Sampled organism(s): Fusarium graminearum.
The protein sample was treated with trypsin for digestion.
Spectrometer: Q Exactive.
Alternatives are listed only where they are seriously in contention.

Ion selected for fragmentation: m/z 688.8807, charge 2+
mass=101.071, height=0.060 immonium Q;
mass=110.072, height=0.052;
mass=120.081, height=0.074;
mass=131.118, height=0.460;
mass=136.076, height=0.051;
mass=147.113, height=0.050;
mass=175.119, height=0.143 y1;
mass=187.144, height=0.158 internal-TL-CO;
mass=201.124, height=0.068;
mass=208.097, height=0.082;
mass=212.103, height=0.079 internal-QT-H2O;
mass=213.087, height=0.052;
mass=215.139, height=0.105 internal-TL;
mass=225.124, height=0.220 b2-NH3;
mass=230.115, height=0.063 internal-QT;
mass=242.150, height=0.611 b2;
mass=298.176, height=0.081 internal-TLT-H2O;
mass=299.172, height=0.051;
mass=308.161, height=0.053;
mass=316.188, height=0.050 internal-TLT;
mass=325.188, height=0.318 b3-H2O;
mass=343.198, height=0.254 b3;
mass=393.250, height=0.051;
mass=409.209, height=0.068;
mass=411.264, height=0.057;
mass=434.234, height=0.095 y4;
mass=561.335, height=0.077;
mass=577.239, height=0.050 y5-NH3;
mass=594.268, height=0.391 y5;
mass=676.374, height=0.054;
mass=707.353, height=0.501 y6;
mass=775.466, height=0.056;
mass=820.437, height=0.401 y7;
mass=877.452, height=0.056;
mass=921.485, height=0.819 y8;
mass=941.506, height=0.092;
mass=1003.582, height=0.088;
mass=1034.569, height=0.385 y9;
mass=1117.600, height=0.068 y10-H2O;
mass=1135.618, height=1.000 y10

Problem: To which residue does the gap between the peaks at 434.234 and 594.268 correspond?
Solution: Peak-to-peak difference 160.034; matches cysteine (C) with carbamidomethylation, residue mass 160.031.

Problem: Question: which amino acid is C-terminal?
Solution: It is arginine (R).

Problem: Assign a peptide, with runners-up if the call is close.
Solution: LQTLTLIC(+57.02)TSAR
P(correct): 99%

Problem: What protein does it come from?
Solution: AB hydrolase-1 domain-containing protein (FUG_LOCUS392069, A0A2H3G4D6, Gibberella zeae), residues 155 to 166.

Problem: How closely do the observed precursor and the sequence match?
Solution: The expected m/z is 688.8819, making the error -1.8 ppm.